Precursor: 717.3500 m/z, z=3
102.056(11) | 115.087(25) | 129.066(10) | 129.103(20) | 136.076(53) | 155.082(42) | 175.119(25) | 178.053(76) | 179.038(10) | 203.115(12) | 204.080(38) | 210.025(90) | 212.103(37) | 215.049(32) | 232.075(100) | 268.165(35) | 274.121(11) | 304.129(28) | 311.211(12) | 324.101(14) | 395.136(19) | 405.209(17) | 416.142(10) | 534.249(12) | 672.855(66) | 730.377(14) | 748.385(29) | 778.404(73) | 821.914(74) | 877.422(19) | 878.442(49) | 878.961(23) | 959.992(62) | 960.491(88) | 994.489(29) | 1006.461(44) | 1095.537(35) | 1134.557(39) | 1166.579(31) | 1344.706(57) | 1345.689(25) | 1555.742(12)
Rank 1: AC[+57.0215]YLSPNPLKEETLETER, 0.99
Mods: carbamidomethylation on C2 | Chemical formula: C92H148N24O33S | Calculated mass: 2149.0361 Da | Share of listed intensity explained: 59% | Bonds covered: 12 of 17 | Observed mass: 2149.028 Da
Peak annotations: {"imm. E": 102.056, "imm. Y": 136.076, "y1": 175.119, "a2": 204.080, "int. PN": 212.103, "b2": 232.075, "int. C[+57.0215]Y": 324.101, "b3": 395.136, "y3": 405.209, "y4": 534.249, "y11^2+": 672.855, "y6-H2O": 730.377, "y6": 748.385, "y13^2+": 778.404, "y14^2+": 821.914, "y7": 877.422, "y16^2+": 959.992, "y16^2+ 13C": 960.491, "y8": 1006.461, "y9": 1134.557, "y11": 1344.706}

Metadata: Proteins were cut into peptides with trypsin. Spectra from Q Exactive, fragmentation method HCD.